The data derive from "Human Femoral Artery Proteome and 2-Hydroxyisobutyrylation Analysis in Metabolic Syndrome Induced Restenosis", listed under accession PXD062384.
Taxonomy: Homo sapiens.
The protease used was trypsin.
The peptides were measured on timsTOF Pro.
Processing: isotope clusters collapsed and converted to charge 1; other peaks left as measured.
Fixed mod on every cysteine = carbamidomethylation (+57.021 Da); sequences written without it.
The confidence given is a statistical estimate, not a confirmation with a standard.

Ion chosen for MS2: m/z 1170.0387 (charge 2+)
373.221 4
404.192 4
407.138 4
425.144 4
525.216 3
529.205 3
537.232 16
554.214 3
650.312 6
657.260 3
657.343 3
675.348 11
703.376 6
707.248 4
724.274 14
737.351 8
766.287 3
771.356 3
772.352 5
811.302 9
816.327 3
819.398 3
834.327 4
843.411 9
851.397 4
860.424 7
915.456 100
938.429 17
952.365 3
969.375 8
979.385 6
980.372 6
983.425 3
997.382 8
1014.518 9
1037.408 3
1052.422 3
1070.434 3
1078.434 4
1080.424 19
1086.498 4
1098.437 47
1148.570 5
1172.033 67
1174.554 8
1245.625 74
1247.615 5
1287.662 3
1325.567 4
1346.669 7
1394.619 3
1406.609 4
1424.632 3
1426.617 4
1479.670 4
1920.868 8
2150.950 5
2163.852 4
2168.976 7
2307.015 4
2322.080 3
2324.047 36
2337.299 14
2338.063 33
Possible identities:
1. GLTFQQNASSMCVPDQDTAIR (prob. 90%)
Chemical formula: C96H155N29O35S2
Error: -2.3 ppm
Explained intensity: 27%
Bonds covered: 8 of 20
Fragment matches:
- 404.192: internal-FQQ
- 657.343: b6-H2O
- 675.348: b6
- 703.376: y6
- 843.411: b8-NH3
- 860.424: b8
- 915.456: y8
- 1014.518: y9
- 1174.554: y10
- 1325.567: b12
- 1424.632: b13
- 1479.670: y13
- 1920.868: y17
- 2150.950: y19-H2O
- 2168.976: y19